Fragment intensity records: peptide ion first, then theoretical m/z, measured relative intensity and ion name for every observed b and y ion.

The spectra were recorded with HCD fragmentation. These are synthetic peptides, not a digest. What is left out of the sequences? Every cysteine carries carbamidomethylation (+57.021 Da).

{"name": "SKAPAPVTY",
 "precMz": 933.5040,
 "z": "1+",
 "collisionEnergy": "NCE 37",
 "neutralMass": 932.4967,
 "data": [[283.129,100,"y2"],[479.250,92,"y4"],[287.171,29,"b3"],[216.134,27,"b2"],[455.261,20,"b5"],[647.340,16,"y6"],[384.224,14,"b4"],[182.081,13,"y1"],[550.287,9,"y5"],[718.377,6,"y7"],[382.197,5,"y3"],[651.382,3,"b7"]]}

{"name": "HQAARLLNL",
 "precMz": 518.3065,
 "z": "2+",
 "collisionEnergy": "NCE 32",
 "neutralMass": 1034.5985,
 "data": [[770.488,100,"y7"],[898.547,86,"y8"],[266.125,37,"b2"],[452.759,16,"b8^2"],[699.451,13,"y6"],[395.738,11,"b7^2"],[246.145,5,"y2"],[339.196,5,"b6^2"],[790.468,5,"b7"],[282.654,4,"b5^2"],[132.102,3,"y1"],[337.162,3,"b3"],[628.414,3,"y5"],[564.300,2,"b5"],[677.384,2,"b6"],[904.511,2,"b8"],[449.777,1,"y8^2"]]}

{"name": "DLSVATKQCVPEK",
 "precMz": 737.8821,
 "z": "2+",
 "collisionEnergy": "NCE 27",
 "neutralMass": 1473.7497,
 "data": [[373.208,100,"y3"],[1060.546,49,"y9"],[623.827,47,"y11^2"],[1102.556,37,"b10"],[989.508,36,"y8"],[316.150,23,"b3"],[680.369,20,"y12^2"],[229.118,17,"b2"],[760.366,17,"y6"],[888.461,16,"y7"],[580.311,15,"y10^2"],[1246.646,14,"y11"],[147.113,12,"y1"],[486.256,9,"b5"],[530.776,9,"y9^2"],[1159.614,8,"y10"],[276.155,6,"y2"],[415.219,6,"b4"],[632.307,5,"y5"]]}